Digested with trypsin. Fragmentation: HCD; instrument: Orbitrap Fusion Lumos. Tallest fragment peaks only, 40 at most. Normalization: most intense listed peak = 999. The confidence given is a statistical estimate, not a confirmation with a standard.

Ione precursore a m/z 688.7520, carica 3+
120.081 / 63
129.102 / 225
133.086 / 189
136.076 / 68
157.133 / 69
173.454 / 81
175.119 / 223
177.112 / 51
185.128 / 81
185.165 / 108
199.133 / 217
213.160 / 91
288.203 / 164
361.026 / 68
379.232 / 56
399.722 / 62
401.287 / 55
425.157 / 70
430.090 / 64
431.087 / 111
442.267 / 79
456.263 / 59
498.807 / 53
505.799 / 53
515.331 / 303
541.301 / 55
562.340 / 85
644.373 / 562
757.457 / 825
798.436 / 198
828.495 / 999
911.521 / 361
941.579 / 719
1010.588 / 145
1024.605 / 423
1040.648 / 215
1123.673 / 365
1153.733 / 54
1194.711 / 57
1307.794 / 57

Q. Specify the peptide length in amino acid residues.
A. The peptide has 19 residues.

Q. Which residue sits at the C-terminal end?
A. The residue is arginine (R).

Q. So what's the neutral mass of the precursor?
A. The calculation (m/z − 1.00728) × 3 returns 2063.234 Da.

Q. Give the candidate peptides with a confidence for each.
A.
#1 LKEIGAADILVLALENIIR: 0.98

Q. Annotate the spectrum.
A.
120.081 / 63 [unassigned]
129.102 / 225 [unassigned]
133.086 / 189 [unassigned]
136.076 / 68 [unassigned]
157.133 / 69 [int. LA-CO]
173.454 / 81 [unassigned]
175.119 / 223 [y1]
177.112 / 51 [b3-H2O^2]
185.128 / 81 [int. LA]
185.165 / 108 [int. LV-CO]
199.133 / 217 [unassigned]
213.160 / 91 [int. LV]
288.203 / 164 [y2]
361.026 / 68 [unassigned]
379.232 / 56 [y6^2]
399.722 / 62 [b8^2]
401.287 / 55 [y3]
425.157 / 70 [unassigned]
430.090 / 64 [unassigned]
431.087 / 111 [unassigned]
442.267 / 79 [unassigned]
456.263 / 59 [b9^2]
498.807 / 53 [unassigned]
505.799 / 53 [unassigned]
515.331 / 303 [y4]
541.301 / 55 [unassigned]
562.340 / 85 [b11^2]
644.373 / 562 [y5]
757.457 / 825 [y6]
798.436 / 198 [b8]
828.495 / 999 [y7]
911.521 / 361 [b9]
941.579 / 719 [y8]
1010.588 / 145 [unassigned]
1024.605 / 423 [b10]
1040.648 / 215 [y9]
1123.673 / 365 [b11]
1153.733 / 54 [y10]
1194.711 / 57 [unassigned]
1307.794 / 57 [b13]

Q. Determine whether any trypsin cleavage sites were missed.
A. The missed-cleavage count is 1, with no cut after K2.

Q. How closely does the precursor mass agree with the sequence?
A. The calculated m/z comes out at 688.7524, for an error of -0.6 ppm.